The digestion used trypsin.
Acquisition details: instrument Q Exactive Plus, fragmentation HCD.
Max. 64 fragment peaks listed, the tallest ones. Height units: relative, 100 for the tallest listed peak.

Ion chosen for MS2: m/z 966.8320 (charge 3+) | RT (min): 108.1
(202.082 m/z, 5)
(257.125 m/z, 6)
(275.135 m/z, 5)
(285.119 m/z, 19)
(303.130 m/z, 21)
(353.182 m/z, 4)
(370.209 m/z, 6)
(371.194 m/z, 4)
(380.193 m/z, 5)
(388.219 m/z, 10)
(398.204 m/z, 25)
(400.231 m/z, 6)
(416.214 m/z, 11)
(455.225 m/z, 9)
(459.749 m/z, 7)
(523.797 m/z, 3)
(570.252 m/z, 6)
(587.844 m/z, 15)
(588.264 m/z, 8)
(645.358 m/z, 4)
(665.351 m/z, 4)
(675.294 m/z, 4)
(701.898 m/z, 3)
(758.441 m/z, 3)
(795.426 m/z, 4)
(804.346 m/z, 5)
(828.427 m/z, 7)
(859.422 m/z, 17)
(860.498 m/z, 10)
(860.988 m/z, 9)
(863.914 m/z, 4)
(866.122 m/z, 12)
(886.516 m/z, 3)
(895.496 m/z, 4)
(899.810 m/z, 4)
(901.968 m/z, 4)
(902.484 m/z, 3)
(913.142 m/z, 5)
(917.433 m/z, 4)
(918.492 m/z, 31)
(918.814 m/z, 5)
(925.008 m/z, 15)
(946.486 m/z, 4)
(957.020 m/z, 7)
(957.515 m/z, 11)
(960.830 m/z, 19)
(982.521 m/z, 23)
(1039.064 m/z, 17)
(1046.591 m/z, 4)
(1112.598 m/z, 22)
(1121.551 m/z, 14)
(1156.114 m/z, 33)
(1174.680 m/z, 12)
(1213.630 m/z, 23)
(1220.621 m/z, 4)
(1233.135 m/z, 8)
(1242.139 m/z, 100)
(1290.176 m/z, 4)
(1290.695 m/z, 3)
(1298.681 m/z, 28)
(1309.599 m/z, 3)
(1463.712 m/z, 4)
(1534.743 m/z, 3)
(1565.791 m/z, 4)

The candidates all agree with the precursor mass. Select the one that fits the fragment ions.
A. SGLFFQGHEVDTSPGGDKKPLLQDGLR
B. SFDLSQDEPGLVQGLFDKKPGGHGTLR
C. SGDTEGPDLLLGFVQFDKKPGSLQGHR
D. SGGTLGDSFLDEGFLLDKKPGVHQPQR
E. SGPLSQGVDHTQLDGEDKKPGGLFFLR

It's D: SGGTLGDSFLDEGFLLDKKPGVHQPQR. Matches among the b and y ions: 0 for A, 0 for B, 1 for C, 23 for D and 0 for E.

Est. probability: 0.99
Peak annotations: 1242.139 [y22++]; 1156.114 [y20++]; 918.492 [y8]; 398.204 [b5-H2O]; 1213.630 [y21++]; 982.521 [y17++]; 1112.598 [y19++]; 303.130 [b4]; 960.830 [precursor-H2O+++]; 285.119 [b4-H2O]; 1039.064 [y18++]; 587.844 [y10++]; 925.008 [y16++]; 1174.680 [y10]; 416.214 [b5]; 388.219 [a5]; 455.225 [b6-H2O]; 588.264 [b7]; 1233.135 [y22-H2O++]; 459.749 [y8++]; 400.231 [y3]; 570.252 [b7-H2O]; 918.814 [y25+++]; 275.135 [a4]; 202.082 [b3]; 804.346 [b9-H2O]; 1046.591 [y9]; 899.810 [y24+++]; 645.358 [y11++]; 917.433 [b10-H2O]; 1290.176 [y23-NH3++]; 675.294 [b8]; 665.351 [y5]; 523.797 [y9++]; 758.441 [y13++]; 701.898 [y12++]